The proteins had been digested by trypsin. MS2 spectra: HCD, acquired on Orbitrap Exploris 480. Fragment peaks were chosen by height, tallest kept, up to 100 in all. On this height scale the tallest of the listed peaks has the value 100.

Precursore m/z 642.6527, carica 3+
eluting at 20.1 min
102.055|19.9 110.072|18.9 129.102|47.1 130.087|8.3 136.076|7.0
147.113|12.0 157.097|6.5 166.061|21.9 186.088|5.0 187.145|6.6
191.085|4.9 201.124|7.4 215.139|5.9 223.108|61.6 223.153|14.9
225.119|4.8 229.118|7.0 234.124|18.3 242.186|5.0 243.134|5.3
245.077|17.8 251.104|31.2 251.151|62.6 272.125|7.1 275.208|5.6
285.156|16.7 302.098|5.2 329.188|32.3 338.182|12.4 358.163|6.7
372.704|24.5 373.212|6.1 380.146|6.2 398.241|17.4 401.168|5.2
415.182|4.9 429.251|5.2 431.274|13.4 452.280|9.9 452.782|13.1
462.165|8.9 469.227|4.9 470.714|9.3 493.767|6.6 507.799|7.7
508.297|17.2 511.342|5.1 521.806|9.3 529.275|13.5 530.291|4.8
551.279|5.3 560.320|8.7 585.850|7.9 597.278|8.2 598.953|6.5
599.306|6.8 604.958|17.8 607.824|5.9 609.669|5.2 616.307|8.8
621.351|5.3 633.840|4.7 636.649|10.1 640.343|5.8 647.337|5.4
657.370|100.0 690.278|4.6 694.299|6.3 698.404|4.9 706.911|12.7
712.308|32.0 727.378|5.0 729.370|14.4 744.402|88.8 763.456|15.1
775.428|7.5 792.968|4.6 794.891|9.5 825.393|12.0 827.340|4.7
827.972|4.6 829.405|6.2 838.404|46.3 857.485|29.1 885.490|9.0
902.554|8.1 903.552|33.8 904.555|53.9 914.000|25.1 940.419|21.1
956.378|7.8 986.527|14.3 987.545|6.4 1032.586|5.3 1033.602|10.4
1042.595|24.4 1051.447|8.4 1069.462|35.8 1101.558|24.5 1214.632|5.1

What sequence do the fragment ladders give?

Precursor m/z 642.6527, charge 3+, neutral mass 1924.936 Da.

y ions, from the C-terminus, starting at water plus a proton (19.018):
y1 147.113: +128.095 = K
y3 431.274: +284.161 = a gap that may be Q + R (this step gives no order)
y4 560.320: +129.046 = E
y5 657.370: +97.050 = P
y6 744.402: +87.032 = S
y7 857.485: +113.083 = L/I
y8 986.527: +129.042 = E
y9 1101.558: +115.031 = D
y10 1214.632: +113.074 = L/I
What remains between the final y ion and the whole peptide (MH+)? 711.31 = an unresolved gap

b ladder from the N-terminus, baseline proton = 1.007:
b2 251.151: +250.144 = a gap that may be H + L/I (this step gives no order)
b3 338.182: +87.031 = S
b4 469.227: +131.045 = M
b(n) 597.278: +128.051 = a gap that may be Q, or A + G (this step gives no order)
b(n) 712.308: +115.030 = D
b(n) 825.393: +113.085 = L/I
b(n) 940.419: +115.026 = D
b(n) 1069.462: +129.043 = E

The steps fix [gap 250.144]SM[gap 128.051]DLDELSPE[gap 284.161]K, where a mass stands for residues that they leave open. Read L as L or I.

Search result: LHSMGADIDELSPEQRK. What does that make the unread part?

The gap of 250.144 is LH, calculated 250.143.
The gap of 128.051 is GA, calculated 128.059.
The gap of 284.161 is QR, calculated 284.160.
Total: 1924.931 Da calculated, 1924.936 Da from the precursor.

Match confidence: confident
Fragment annotation: y5 657.37 | y6 744.40 | b2 251.15 | y1-H2O 129.10 | y15^2 838.40 | b10 1069.46 | y5^2 329.19 | b7 712.31 | y7 857.49 | y6^2 372.70 | y9 1101.56 | b9 940.42 | immonium E 102.06 | immonium H 110.07 | DE internal 245.08 | y16^3 604.96 | a2 223.15 | y13^2 729.37 | y8 986.53 | y3 431.27 | b3 338.18 | b8 825.39 | y1 147.11 | precursor-H2O^3 636.65 | y14^2 794.89 | b9^2 470.71 | y4 560.32 | b10-H2O 1051.45 | y1-NH3 130.09 | b6 597.28 | LS internal 201.12 | DI internal 229.12 | y10-NH3^2 599.31 | IDE internal 358.16 | y8^2 493.77 | b7-H2O 694.30 | y15-H2O^2 829.41 | EL-CO internal 215.14 | y10^2 607.82 | y5-NH3 640.34 | y9^2 551.28 | EL internal 243.13 | y7^2 429.25 | y10 1214.63 | y6-NH3 727.38 | b4 469.23 | ADID internal 415.18
Likely co-fragmented peptide: VGDELEIKPGIKVTEGNK, charge 3, m/z 642.69; its peaks: b2 157.10 | b3 272.13 | b4 401.17 | y6 647.34 | y7 775.43 | y10 1042.60